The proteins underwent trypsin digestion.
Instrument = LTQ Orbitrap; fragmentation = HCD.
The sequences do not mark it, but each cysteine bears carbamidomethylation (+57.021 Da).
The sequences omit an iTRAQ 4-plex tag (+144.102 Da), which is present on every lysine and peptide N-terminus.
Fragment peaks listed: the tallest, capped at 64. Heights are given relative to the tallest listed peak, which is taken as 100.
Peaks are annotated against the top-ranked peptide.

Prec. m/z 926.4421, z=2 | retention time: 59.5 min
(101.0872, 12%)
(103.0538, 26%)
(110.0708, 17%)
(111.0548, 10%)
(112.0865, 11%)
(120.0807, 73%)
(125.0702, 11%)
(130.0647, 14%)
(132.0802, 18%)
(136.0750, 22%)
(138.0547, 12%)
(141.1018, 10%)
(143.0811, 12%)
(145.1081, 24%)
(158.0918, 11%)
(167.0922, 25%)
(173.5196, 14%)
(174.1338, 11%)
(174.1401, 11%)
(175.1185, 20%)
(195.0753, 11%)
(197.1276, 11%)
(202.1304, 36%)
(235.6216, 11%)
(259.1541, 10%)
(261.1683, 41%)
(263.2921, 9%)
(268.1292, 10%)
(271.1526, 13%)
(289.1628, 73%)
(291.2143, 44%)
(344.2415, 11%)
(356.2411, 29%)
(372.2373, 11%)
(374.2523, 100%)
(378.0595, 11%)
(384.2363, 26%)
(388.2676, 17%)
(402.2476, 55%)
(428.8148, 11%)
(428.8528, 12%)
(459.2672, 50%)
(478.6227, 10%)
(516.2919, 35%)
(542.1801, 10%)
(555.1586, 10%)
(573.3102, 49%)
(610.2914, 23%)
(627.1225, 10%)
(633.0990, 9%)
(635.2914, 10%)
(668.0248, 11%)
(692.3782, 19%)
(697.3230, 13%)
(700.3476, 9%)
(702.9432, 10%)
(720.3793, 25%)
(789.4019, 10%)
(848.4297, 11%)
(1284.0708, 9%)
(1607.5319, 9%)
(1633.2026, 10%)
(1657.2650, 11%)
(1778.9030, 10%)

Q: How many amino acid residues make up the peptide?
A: 19 residues.

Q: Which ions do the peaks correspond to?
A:
ion	m/z
y1 +R	175.1185
y6	610.2914
y7 +S	697.3230
b1 +G	202.1304
b2 +S	289.1628
b3 +L	402.2476
b4 +G	459.2672
b5 +G	516.2919
b6 +G	573.3102
b7 +F	720.3793
y1-17	158.0918
b2-18	271.1526
b3-18	384.2363
b8-18	789.4019
a1	174.1338
a2	261.1683
a3	374.2523
a7	692.3782
imm(R-17)	112.0865
imm(F)	120.0807
intact tag	145.1081

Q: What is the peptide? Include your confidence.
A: GSLGGGFSSGGFSGGSFSR
Posterior probability: 99%